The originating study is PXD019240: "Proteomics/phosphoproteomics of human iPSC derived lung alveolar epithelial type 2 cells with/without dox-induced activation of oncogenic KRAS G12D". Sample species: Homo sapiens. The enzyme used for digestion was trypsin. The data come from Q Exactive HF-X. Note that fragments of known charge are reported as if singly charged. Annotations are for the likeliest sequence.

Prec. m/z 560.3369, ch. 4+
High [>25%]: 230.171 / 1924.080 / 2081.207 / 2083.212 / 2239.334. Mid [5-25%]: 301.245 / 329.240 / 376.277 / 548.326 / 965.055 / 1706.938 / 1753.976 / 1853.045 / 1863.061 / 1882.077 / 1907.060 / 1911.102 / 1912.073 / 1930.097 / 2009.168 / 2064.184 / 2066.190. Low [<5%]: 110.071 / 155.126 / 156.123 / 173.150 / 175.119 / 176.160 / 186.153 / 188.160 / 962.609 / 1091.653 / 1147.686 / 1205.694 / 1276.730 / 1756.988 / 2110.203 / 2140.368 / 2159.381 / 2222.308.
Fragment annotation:
230.171  whole tag
301.245  a1
329.240  b1
376.277  y1
548.326  y3
962.609  b4
1091.653  b5
1147.686  y6
1205.694  b6
1276.730  y7
1863.061  b10
Interpretation: [TMT6plex]-VFK[TMT6plex]EENQK[TMT6plex]GDK[TMT6plex], 90%
Mods: a TMT 6/10/11-plex tag on the N-terminus, a TMT 6/10/11-plex tag on K3, a TMT 6/10/11-plex tag on K8 and a TMT 6/10/11-plex tag on K11
Elemental formula: C89[13C]16H172N20[15N]4O28
Calculated mass: 2237.3191 Da
Precursor error: -0.3 ppm
Explained intensity: 21%
Observed mass: 2237.318 Da
Stretches of unproven order: F2-E4, Q7-K8, G9-D10